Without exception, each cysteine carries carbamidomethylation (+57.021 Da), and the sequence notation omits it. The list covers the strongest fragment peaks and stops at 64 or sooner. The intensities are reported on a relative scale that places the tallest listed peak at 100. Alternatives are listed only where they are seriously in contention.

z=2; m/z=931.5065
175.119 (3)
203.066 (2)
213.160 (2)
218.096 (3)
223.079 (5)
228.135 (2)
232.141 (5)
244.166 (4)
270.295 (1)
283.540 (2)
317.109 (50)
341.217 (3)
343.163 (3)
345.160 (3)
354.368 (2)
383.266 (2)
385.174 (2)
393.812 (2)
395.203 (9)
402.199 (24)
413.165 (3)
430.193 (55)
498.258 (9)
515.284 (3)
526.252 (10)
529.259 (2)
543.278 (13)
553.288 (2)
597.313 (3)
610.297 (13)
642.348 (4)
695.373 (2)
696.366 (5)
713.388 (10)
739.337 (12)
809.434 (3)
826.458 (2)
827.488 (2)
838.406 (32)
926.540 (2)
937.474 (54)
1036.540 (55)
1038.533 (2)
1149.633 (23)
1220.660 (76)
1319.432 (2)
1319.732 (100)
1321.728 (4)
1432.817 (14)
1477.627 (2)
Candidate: SDNLIVALVVVESQYGR, probability 99%
Calculated mass: 1860.9945 Da | Precursor error: +2.1 ppm | Matched intensity: 92% | Backbone bonds with an ion: 14 of 16
Fragment ions:
175.119 → y1+
203.066 → b2+
213.160 → int. IV
228.135 → int. NL
232.141 → y2+
317.109 → b3+
341.217 → int. NLI
343.163 → int. DNL
383.266 → int. VALV
395.203 → y3+
402.199 → a4+
413.165 → b4-NH3+
430.193 → b4+
515.284 → a5+
526.252 → b5-NH3+
543.278 → b5+
610.297 → y5+
642.348 → b6+
695.373 → b7-H2O+
713.388 → b7+
739.337 → y6+
809.434 → b8-NH3+
826.458 → b8+
838.406 → y7+
937.474 → y8+
1036.540 → y9+
1149.633 → y10+
1220.660 → y11+
1319.732 → y12+
1321.728 → b13-H2O+
1432.817 → y13+

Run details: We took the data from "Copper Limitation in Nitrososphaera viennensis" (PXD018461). Taxonomy: Nitrososphaera viennensis EN76. Sample conditions: strain: EN76; material: cells; treatment: copper limitation (TETA chelator); time: 13 days; extract: TRIzol protein extract. The protein sample was treated with trypsin for digestion. Acquisition was done on Q Exactive Plus. Peaks come from MaxQuant's processed lists, in which most multiply charged fragments are given as 1+.